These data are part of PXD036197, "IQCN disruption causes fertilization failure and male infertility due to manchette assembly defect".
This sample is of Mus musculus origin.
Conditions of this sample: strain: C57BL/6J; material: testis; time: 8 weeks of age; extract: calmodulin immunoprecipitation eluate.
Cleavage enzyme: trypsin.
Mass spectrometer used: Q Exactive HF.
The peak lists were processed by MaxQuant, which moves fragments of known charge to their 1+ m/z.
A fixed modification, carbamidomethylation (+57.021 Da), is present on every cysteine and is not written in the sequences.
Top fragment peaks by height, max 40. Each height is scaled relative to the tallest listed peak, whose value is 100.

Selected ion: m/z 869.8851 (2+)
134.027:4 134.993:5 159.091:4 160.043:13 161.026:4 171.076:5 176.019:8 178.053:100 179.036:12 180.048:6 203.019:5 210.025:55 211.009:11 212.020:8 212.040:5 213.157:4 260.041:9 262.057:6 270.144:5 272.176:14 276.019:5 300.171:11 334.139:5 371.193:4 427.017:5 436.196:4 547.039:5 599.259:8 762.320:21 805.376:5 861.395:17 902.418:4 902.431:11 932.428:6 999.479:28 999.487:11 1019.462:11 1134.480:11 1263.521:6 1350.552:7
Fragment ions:
* 436.196 = y3
* 599.259 = y4
* 762.320 = y5
* 861.395 = y6
* 932.428 = y7
* 1019.462 = y8
* 1134.480 = y9
* 1263.521 = y10
* 1350.552 = y11
* 270.144 = b3-H2O
* 371.193 = b4-H2O
Best candidate: SSLTSEDSAVYYCTR (almost certain, 99%)
Modifications: only the fixed ones
Calculated mass: 1737.7516 Da
Precursor mass error: +2.3 ppm
Share of listed intensity explained: 21%
Bonds covered: 9 of 14
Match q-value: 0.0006
Termini: one end was not made by the enzyme